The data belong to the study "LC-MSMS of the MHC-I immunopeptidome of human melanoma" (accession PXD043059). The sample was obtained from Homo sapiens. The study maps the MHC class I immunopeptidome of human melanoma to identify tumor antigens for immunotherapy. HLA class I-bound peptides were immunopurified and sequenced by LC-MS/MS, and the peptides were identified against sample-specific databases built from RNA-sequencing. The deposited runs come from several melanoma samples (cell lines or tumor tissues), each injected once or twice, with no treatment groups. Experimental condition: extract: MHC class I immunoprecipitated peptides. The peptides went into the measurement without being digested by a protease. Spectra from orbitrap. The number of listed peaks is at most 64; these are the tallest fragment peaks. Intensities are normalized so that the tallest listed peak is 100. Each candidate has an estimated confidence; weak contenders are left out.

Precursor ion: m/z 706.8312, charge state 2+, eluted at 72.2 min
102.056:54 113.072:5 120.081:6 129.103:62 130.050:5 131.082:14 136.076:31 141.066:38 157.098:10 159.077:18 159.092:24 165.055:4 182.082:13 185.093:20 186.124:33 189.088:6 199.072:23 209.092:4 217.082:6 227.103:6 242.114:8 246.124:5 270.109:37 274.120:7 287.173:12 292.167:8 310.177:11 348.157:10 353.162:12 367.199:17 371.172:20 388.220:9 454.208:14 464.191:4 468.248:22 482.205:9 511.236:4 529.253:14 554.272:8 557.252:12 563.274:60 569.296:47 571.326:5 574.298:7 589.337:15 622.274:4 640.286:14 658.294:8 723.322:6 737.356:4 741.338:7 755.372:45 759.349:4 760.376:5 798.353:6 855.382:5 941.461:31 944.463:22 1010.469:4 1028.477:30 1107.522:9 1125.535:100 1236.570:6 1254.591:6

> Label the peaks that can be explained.
182.082 = y1 +Y; 310.177 = y2 +K; 367.199 = y3 +G; 468.248 = y4 +T; 569.296 = y5 +T; 755.372 = y6 +W; 941.461 = y7 +W; 1125.535 = y9 +PS; 563.274 = y9++; 1254.591 = y10 +E; 159.077 = b2 +AS; 292.167 = y2-H2O; 1010.469 = y8-H2O; 1107.522 = y9-H2O; 554.272 = y9-H2O++; 1236.570 = y10-H2O; 141.066 = b2-H2O; 270.109 = b3-H2O; 131.082 = a2; 157.098 = internal PS-CO; 185.093 = internal PS; 186.124 = internal GK; 189.088 = internal SE-CO; 199.072 = internal SE-H2O; 209.092 = internal EP-H2O; 217.082 = internal SE; 227.103 = internal EP; 246.124 = internal SW-CO; 274.120 = internal SW; 287.173 = internal TGK; 353.162 = internal PSW-H2O; 371.172 = internal PSW; 388.220 = internal TTGK; 557.252 = internal PSWW; 759.349 = internal PSWWTT; 102.056 = imm E; 136.076 = imm Y; 159.092 = imm W

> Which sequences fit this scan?
ASEPSWWTTGKY (near certain)